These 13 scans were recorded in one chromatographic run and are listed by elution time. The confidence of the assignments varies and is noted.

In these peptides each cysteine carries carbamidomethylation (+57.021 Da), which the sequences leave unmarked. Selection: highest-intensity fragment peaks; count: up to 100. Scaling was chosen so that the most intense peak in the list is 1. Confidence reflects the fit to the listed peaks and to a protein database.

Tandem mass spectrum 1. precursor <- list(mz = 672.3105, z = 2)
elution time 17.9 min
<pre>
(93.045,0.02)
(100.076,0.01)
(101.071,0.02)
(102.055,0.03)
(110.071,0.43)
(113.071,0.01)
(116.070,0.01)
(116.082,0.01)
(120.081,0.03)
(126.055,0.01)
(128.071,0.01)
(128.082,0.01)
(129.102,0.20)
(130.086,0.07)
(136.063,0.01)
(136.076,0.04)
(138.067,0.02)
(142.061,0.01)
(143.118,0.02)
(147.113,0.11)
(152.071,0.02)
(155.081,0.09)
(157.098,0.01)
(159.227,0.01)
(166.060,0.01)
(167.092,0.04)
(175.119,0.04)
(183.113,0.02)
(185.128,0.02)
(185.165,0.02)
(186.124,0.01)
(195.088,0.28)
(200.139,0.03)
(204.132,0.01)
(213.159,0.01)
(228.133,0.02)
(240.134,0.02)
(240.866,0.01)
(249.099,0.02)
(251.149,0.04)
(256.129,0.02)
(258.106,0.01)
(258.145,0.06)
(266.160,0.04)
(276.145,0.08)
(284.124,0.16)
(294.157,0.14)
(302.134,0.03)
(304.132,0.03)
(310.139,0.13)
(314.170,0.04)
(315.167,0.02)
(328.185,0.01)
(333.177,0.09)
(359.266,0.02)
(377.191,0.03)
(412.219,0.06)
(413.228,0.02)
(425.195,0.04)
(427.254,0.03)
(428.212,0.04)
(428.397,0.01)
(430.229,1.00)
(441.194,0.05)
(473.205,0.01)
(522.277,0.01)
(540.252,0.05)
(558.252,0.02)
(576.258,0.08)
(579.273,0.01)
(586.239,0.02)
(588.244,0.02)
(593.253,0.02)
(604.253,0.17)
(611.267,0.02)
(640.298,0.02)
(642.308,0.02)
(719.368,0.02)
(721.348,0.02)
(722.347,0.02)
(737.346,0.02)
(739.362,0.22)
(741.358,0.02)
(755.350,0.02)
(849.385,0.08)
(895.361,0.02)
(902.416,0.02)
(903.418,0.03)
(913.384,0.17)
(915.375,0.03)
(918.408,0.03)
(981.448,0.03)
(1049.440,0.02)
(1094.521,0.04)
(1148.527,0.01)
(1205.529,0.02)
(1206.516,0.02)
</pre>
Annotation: 430.229 -> y4+; 110.071 -> H immonium; 195.088 -> b2+; 739.362 -> y7+; 129.102 -> y1-H2O+; 913.384 -> b8+; 604.253 -> b5+; 284.124 -> internal-PGE; 294.157 -> b3+; 310.139 -> internal-PPD; 147.113 -> y1+; 333.177 -> y3+; 155.081 -> internal-PG; 276.145 -> b3-H2O+; 849.385 -> b8-CH4SO+; 576.258 -> a5+; 130.086 -> y1-NH3+; 412.219 -> y4-H2O+; 258.145 -> y2-H2O+; 441.194 -> b4+; 540.252 -> b5-CH4SO+; 266.160 -> a3+; 136.076 -> Y immonium; 167.092 -> a2+; 377.191 -> b4-CH4SO+; 102.055 -> E immonium; 903.418 -> y8+ isotope; 304.132 -> internal-GVM[+15.9949]; 642.308 -> y6+; 593.253 -> internal-PPDPGE; 722.347 -> y7-H2O+ isotope; 721.348 -> y7-H2O+; 315.167 -> y3-H2O+; 902.416 -> y8+; 586.239 -> b5-H2O+; 1148.527 -> y10+; 157.098 -> internal-GV; 473.205 -> internal-YPPD
Proposed peptide: HGVM[+15.9949]YPPDPGEK selected as M+1
Chance of being right: 0.99

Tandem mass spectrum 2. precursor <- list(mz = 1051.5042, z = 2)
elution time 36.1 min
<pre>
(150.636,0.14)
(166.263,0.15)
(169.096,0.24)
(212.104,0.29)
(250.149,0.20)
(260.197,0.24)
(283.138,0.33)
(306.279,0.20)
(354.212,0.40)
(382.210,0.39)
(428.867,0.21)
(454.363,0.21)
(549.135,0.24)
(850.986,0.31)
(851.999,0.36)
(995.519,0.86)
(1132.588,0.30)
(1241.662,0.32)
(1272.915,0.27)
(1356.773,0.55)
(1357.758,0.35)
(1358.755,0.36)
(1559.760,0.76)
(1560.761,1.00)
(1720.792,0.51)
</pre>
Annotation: 1560.761 -> y13+ isotope; 995.519 -> y8+; 1559.760 -> y13+; 354.212 -> a4+; 382.210 -> b4+; 283.138 -> b3+; 1132.588 -> y9+; 169.096 -> b2+; 260.197 -> y2+
Proposed peptide: APNVCPVCAHPQAYFEIK selected as M+1
Chance of being right: 0.90

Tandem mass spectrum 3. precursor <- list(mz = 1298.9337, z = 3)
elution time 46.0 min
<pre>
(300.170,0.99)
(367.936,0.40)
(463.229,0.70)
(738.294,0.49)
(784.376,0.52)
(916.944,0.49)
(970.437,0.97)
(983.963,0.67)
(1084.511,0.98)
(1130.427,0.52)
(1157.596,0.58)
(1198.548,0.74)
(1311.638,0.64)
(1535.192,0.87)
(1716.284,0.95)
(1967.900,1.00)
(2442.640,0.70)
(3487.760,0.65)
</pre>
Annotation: 1967.900 -> y17+; 300.170 -> b2+; 970.437 -> y8+; 1716.284 -> y29++; 1535.192 -> y26++; 1198.548 -> y10+; 463.229 -> b3+; 1311.638 -> y11+
Proposed peptide: IWYAQYPYHWSESSKPSYGN[+0.9840]HIDIWQYSSSGR selected as M+1
Chance of being right: 0.55
Next best: IWYAQYPYHWSESSKPSYGNHIDIWQYSSSGR selected as M+2 0.05
The 1 Da shift has two readings: isotope or deamidation.

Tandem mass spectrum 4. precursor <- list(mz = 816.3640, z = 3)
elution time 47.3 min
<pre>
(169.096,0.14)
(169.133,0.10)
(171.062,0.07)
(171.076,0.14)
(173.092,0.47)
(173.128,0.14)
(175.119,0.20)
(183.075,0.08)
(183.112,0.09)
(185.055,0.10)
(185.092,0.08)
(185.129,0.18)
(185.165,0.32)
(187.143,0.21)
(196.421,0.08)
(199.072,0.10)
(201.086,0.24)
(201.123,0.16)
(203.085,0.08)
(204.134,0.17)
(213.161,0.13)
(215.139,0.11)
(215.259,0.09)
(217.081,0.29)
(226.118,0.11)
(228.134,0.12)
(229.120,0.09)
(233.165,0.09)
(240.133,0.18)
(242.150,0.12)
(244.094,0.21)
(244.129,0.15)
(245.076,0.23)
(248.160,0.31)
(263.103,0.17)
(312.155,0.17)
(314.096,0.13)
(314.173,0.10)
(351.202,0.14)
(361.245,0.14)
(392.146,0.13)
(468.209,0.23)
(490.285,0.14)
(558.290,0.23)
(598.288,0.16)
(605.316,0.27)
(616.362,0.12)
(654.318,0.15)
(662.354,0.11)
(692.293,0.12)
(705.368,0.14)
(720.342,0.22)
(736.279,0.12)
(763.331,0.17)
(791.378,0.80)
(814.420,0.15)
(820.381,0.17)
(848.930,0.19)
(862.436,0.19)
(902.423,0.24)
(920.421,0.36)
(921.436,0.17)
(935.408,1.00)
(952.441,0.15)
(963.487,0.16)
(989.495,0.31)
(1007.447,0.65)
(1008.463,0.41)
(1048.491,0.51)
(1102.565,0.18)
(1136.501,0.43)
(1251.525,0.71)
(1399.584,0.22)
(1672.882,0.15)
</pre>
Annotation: 935.408 -> b9+; 791.378 -> y7+; 1251.525 -> y11+; 1007.447 -> y9+; 1048.491 -> b10+; 173.092 -> b2+; 1136.501 -> y10+; 920.421 -> y8+; 248.160 -> y2+; 217.081 -> internal-ES; 605.316 -> y5+; 902.423 -> y8-H2O+; 201.086 -> internal-EA; 468.209 -> b9++; 558.290 -> b6+; 245.076 -> internal-DE; 720.342 -> y6+; 187.143 -> internal-LT-CO; 820.381 -> b8+; 263.103 -> internal-FD; 598.288 -> b11++; 201.123 -> internal-DL-CO; 244.129 -> b3+; 490.285 -> y4+; 361.245 -> y3+; 705.368 -> b7+; 392.146 -> internal-FDE; 215.139 -> internal-LT; 226.118 -> b3-H2O+; 199.072 -> internal-ES-H2O; 229.120 -> internal-DL; 183.075 -> internal-EA-H2O
Proposed peptide: TAAKDAFDDLFDESEADDELTK selected as M+1
Chance of being right: 0.99

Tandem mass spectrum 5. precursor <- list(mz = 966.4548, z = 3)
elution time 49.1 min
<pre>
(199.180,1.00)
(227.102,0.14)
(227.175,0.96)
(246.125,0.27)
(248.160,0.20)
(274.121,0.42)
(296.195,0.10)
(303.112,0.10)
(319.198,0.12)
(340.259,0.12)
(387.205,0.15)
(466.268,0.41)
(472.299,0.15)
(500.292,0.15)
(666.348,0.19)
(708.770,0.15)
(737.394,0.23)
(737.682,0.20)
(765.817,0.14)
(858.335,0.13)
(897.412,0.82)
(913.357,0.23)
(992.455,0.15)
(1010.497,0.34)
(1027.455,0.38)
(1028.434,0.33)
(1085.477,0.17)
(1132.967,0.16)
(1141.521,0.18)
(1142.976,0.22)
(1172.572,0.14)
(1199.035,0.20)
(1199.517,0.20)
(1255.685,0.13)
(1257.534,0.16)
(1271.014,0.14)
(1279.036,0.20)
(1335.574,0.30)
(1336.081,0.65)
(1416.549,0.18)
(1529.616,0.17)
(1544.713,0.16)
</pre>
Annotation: 199.180 -> a2+; 227.175 -> b2+; 897.412 -> y8+; 1336.081 -> y23++ isotope; 274.121 -> internal-LC; 466.268 -> y4+; 1027.455 -> y18++; 1010.497 -> y9+; 1335.574 -> y23++; 246.125 -> internal-LC-CO; 737.394 -> y7+; 1199.035 -> y21++; 1279.036 -> y22++; 248.160 -> y2+; 666.348 -> y6+; 1141.521 -> y10+; 500.292 -> b4+; 472.299 -> a4+; 387.205 -> internal-ILC; 340.259 -> b3+; 319.198 -> y3+; 303.112 -> internal-CAA
Proposed peptide: IILCIDDPDRENEGDMICAAEFATK selected as M+1
Chance of being right: 0.90

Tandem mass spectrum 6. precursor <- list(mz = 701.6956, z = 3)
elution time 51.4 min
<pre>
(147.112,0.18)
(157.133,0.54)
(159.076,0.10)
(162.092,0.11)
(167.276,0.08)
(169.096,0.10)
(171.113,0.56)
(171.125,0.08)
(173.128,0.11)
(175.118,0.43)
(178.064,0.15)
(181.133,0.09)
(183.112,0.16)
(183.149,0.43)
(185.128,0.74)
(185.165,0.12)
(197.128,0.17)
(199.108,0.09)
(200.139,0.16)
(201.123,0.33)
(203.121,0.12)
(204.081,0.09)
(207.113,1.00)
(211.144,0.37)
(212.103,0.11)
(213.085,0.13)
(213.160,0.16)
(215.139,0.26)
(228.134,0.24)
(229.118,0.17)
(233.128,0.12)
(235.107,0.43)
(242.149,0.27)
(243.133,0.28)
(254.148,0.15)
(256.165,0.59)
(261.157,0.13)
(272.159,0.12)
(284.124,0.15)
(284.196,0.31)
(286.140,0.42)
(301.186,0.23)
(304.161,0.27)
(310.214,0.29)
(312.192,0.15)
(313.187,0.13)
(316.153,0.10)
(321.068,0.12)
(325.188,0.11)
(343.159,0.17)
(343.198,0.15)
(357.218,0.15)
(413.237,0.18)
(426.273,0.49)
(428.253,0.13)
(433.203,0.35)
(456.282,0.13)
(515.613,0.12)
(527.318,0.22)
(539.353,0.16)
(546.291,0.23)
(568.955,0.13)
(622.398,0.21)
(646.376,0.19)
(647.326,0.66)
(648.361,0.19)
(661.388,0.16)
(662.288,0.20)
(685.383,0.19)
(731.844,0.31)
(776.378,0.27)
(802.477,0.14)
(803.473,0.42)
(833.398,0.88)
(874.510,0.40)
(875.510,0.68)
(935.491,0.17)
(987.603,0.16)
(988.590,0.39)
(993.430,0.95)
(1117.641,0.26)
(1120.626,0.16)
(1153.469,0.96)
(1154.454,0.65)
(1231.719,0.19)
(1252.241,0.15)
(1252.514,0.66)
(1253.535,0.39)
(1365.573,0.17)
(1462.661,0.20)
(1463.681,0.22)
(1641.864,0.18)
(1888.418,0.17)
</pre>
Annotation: 1153.469 -> y9+; 993.430 -> y8+; 833.398 -> y7+; 185.128 -> b2+; 647.326 -> y5+; 1252.514 -> y10+; 256.165 -> b3+; 157.133 -> a2+; 426.273 -> b5+; 175.118 -> y1+; 433.203 -> y3+; 284.196 -> internal-LGL; 731.844 -> y12++; 310.214 -> internal-PIV; 776.378 -> y6+; 242.149 -> internal-ALG; 304.161 -> y2+; 546.291 -> y4+; 622.398 -> b7-H2O+; 1462.661 -> y12+; 539.353 -> b6+; 312.192 -> internal-LTP; 254.148 -> internal-GLT-H2O; 272.159 -> internal-GLT
Proposed peptide: ALALGLTPIVCCGETLEER selected as M+1
Chance of being right: 0.99

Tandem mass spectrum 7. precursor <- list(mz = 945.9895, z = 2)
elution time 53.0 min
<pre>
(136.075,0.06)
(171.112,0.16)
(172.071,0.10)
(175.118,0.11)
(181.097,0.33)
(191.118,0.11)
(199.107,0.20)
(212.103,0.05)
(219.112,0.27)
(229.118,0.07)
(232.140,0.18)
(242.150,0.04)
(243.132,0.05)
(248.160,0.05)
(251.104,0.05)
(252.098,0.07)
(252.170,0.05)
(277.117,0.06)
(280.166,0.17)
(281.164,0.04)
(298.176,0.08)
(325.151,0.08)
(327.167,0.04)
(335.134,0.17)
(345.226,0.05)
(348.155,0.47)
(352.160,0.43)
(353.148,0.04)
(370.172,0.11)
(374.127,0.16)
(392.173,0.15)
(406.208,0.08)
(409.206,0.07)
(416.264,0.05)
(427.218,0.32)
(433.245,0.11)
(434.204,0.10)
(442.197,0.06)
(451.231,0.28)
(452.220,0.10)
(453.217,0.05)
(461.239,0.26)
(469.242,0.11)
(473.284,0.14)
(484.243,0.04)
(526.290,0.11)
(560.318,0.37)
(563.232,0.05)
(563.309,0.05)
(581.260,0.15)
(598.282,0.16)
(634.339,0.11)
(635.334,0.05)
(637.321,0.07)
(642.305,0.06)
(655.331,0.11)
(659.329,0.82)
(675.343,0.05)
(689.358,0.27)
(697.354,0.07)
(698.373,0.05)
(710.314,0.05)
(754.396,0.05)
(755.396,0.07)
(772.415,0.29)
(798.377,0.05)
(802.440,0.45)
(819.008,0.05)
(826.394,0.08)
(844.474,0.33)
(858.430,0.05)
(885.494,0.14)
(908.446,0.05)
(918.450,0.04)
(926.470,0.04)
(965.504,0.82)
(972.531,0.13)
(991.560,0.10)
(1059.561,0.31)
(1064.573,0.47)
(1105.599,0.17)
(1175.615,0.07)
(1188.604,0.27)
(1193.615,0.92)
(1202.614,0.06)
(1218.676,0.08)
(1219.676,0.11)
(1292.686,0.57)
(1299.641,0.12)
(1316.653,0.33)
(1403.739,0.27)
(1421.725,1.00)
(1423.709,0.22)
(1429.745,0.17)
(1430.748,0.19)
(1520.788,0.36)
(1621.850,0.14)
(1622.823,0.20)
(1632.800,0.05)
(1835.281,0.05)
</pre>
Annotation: 659.329 -> y6+; 348.155 -> b3+; 1316.653 -> y12+; 1059.561 -> y10+; 772.415 -> y7+; 1188.604 -> y11+; 219.112 -> b2+; 461.239 -> b4+; 1430.748 -> y13+ isotope; 232.140 -> y2+; 1429.745 -> y13+; 392.173 -> y3+; 885.494 -> y8+; 972.531 -> y9+; 1299.641 -> y12-NH3+; 175.118 -> y1+; 191.118 -> a2+; 433.245 -> a4+; 642.305 -> y6-NH3+; 918.450 -> b8+
Proposed peptide: AFEIIQESSLLPAVCGR selected as M+1
Chance of being right: 0.90

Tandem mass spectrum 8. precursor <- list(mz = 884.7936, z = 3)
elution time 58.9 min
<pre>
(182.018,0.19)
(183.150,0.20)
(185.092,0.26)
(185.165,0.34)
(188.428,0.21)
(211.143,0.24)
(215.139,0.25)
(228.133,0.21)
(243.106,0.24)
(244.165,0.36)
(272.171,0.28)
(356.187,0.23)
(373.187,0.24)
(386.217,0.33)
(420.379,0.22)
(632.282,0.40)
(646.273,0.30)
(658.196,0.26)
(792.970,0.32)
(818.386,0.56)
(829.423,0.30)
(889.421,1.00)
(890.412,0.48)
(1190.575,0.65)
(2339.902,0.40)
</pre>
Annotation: 889.421 -> y8+; 1190.575 -> y11+; 818.386 -> y7+; 632.282 -> y5+; 185.165 -> a2+; 386.217 -> y3+; 272.171 -> y2+; 215.139 -> internal-LT; 243.106 -> internal-AGN; 373.187 -> b3+; 228.133 -> internal-NL
Proposed peptide: VICLDKLTYAGNLSTLASVMDNPR selected as M+1
Chance of being right: 0.90

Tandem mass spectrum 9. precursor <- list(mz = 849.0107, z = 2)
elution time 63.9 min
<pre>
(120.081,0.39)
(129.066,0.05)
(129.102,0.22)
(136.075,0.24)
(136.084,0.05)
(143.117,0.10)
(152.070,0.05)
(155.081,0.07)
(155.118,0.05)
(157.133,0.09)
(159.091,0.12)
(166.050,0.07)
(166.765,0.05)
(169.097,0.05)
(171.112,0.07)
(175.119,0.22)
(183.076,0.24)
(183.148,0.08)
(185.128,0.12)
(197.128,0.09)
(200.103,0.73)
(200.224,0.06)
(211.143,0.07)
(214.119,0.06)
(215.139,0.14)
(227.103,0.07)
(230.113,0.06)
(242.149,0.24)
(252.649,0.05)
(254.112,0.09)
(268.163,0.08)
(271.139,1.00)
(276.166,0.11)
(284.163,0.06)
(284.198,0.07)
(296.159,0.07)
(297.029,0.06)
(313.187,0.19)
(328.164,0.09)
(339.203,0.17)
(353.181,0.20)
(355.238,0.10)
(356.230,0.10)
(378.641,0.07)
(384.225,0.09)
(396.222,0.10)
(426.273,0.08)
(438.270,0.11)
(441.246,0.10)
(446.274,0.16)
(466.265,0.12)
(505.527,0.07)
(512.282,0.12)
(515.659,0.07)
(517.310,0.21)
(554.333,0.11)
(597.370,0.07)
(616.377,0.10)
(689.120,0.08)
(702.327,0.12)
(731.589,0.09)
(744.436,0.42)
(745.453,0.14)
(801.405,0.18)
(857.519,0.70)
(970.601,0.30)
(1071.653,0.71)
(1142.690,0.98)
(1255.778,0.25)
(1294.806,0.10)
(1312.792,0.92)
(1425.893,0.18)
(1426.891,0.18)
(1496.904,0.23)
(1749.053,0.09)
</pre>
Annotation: 271.139 -> b3+; 1142.690 -> y11+; 1312.792 -> y13+; 200.103 -> b2+; 1071.653 -> y10+; 857.519 -> y8+; 744.436 -> y7+; 970.601 -> y9+; 1255.778 -> y12+; 242.149 -> internal-IQ; 183.076 -> b2-NH3+; 1496.904 -> y15+; 175.119 -> y1+; 517.310 -> y5+; 313.187 -> internal-QAL; 1426.891 -> y14+ isotope; 1425.893 -> y14+; 446.274 -> y4+; 215.139 -> internal-TL; 185.128 -> internal-AL; 276.166 -> y2+; 554.333 -> b6+; 356.230 -> a4+; 441.246 -> b5+; 143.117 -> internal-LG-CO; 616.377 -> y6+; 157.133 -> internal-AL-CO; 254.112 -> b3-NH3+; 384.225 -> b4+; 197.128 -> internal-TL-H2O; 171.112 -> internal-LG; 284.198 -> internal-LGL
Proposed peptide: AQALGLATLIQVAAVTR selected as M+1
Chance of being right: 0.99

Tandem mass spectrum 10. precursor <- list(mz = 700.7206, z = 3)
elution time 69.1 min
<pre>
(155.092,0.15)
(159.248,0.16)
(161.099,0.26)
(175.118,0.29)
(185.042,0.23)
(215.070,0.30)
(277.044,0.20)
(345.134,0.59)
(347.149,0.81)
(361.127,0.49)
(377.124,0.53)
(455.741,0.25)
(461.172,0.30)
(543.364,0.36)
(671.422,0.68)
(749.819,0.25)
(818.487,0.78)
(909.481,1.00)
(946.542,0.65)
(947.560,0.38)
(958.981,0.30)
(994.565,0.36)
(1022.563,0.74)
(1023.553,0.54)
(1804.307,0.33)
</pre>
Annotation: 909.481 -> b9+; 818.487 -> y8+; 1022.563 -> b10+; 671.422 -> y7+; 946.542 -> y10+; 994.565 -> a10+; 543.364 -> y5+; 175.118 -> y1+
Proposed peptide: DVVRPDVAGLMGAFGAALIAR selected as M+1
Chance of being right: 0.90

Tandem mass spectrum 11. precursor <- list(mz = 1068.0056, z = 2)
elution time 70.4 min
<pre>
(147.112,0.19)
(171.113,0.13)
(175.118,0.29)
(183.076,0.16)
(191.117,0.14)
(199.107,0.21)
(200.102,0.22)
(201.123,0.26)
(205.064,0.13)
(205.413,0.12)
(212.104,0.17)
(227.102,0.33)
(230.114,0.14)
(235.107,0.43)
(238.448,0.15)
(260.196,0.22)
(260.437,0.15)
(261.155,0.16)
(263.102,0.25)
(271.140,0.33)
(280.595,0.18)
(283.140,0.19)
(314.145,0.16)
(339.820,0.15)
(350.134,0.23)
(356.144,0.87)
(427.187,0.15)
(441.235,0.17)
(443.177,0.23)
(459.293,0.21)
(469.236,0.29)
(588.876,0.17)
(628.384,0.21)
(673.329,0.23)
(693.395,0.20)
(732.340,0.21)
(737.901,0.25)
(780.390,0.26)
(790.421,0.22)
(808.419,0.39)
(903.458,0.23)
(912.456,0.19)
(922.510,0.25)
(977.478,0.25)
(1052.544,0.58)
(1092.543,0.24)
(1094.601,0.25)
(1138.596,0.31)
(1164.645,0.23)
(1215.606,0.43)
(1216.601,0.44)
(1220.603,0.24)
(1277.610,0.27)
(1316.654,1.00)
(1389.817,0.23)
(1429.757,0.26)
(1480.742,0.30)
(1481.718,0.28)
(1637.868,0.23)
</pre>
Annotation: 1316.654 -> y11+; 356.144 -> internal-PEE; 1052.544 -> y9+; 1216.601 -> y10+ isotope; 1215.606 -> y10+; 235.107 -> a2+; 808.419 -> y7+; 271.140 -> internal-AQA; 263.102 -> b2+; 350.134 -> b3+; 443.177 -> internal-SPEE; 260.196 -> y2+; 459.293 -> y4+; 693.395 -> y6+; 147.112 -> y1+
Proposed peptide: DFSPEEITYMIDYAQALK selected as M+1
Chance of being right: 0.99

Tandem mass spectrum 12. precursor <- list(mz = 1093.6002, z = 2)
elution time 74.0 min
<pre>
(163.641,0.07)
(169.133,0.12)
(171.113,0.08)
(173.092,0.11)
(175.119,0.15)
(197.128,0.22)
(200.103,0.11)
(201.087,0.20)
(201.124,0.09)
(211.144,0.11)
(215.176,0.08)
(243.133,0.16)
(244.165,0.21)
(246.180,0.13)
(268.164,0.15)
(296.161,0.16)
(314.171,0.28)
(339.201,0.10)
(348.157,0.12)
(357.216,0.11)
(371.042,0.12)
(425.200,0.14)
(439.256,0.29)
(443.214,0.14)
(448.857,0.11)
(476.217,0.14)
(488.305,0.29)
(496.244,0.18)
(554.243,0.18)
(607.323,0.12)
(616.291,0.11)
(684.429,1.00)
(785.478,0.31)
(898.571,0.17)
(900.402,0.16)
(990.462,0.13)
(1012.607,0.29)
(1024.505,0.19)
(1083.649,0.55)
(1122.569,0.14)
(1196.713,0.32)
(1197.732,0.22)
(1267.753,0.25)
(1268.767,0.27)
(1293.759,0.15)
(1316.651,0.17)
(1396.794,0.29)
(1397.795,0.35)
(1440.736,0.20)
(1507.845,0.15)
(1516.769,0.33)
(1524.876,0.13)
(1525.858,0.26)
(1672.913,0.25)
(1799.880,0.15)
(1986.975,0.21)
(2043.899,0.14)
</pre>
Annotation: 684.429 -> y6+; 1083.649 -> y10+; 1397.795 -> y13+ isotope; 1196.713 -> y11+; 785.478 -> y7+; 1396.794 -> y13+; 488.305 -> y4+; 1012.607 -> y9+; 439.256 -> internal-PVLE; 314.171 -> b3+; 1268.767 -> y12+ isotope; 1267.753 -> y12+; 197.128 -> internal-PV; 201.087 -> b2+; 496.244 -> b5-H2O+; 898.571 -> y8+; 900.402 -> b8-H2O+; 243.133 -> internal-LE; 296.161 -> b3-H2O+; 1507.845 -> y14-NH3+; 425.200 -> b4-H2O+; 443.214 -> b4+; 476.217 -> internal-EAFQ; 1524.876 -> y14+; 246.180 -> y2+; 169.133 -> internal-PV-CO; 348.157 -> internal-EAF; 357.216 -> y3-H2O+; 173.092 -> a2+
Proposed peptide: EALEAFQEALANITPVLEVK selected as M+1
Chance of being right: 0.98

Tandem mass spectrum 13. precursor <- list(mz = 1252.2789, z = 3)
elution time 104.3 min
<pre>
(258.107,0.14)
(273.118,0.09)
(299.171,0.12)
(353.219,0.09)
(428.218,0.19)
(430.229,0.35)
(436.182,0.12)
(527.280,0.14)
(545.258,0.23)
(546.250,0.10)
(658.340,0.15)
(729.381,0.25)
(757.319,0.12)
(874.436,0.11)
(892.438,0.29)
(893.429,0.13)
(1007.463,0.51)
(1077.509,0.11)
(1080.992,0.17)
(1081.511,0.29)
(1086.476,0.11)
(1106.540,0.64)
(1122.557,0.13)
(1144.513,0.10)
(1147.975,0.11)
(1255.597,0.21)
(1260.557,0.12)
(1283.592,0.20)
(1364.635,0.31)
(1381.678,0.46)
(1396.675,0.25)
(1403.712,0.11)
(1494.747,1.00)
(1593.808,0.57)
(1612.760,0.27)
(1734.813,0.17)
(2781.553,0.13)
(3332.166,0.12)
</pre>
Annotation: 1494.747 -> y13+; 1106.540 -> y10+; 1593.808 -> y14+; 1007.463 -> y9+; 1381.678 -> y12+; 430.229 -> y4+; 1364.635 -> y12-NH3+; 892.438 -> y8+; 1612.760 -> b14+; 729.381 -> y7+; 1396.675 -> b12+; 545.258 -> y5+; 1255.597 -> a11+; 1283.592 -> b11+; 428.218 -> b4+; 1080.992 -> b19++; 658.340 -> y6+; 258.107 -> internal-QE; 527.280 -> b5+; 299.171 -> b3+; 436.182 -> internal-YTGN; 874.436 -> y8-H2O+; 273.118 -> internal-TGN
Proposed peptide: GLQEVFDDIHEITDYTGNLVLQFVDYAIDGEPK selected as M+1
Chance of being right: 0.95

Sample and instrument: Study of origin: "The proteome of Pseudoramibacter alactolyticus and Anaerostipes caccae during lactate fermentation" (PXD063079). Species listed for the study: Anaerostipes caccae and Pseudoramibacter alactolyticus. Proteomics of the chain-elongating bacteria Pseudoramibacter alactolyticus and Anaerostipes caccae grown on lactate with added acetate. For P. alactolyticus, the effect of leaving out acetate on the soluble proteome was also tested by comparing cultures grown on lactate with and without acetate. Recorded for this sample: material: cells; time: mid-exponential phase. The protease used was trypsin. The instrument in this experiment was Q Exactive; ions were fragmented by HCD.